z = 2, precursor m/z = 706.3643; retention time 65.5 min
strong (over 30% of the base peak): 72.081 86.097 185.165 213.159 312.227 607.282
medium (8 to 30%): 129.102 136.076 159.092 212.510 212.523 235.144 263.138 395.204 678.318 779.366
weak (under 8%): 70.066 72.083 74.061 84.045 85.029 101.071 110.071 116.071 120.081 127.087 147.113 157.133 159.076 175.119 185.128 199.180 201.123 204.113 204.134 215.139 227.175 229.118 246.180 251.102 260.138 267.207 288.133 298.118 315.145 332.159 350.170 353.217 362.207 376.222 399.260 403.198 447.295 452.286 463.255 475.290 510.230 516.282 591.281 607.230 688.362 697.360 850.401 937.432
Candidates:
1. VLVYSATAPDGYR (prob. 99%)
Calculated monoisotopic mass: 1410.7143 Da; Error: -0.2 ppm; Explained intensity: 70%; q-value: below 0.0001; Source protein: Glycosyl-hydrolase (CNAG_04291, J9VRE4); Neutral mass: 1410.714 Da
Ions assigned: 175.119 (y1), 395.204 (y3), 510.230 (y4), 607.282 (y5), 678.318 (y6), 779.366 (y7), 850.401 (y8), 937.432 (y9), 213.159 (b2), 312.227 (b3), 475.290 (b4), 591.281 (y11-H2O++), 185.165 (a2), 447.295 (a4), 697.360 (parent-H2O++), 159.076 (SA internal), 235.144 (VY-CO internal), 251.102 (YS internal), 263.138 (VY internal), 332.159 (VYS-H2O internal), 350.170 (VYS internal), 376.222 (LVY internal), 463.255 (LVYS internal), 70.066 (immonium P), 72.081 (immonium V), 74.061 (immonium T), 86.097 (immonium L/I), 136.076 (immonium Y)

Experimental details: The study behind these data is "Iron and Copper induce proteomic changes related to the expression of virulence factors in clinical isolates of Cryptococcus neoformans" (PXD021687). Derived from Cryptococcus neoformans VNI. Conditions of this sample: strain: clinical isolate 2807 (VNI); material: cytoplasmic protein extract of yeast cells; medium: minimal medium. Enzyme: trypsin. Spectra from Q Exactive HF.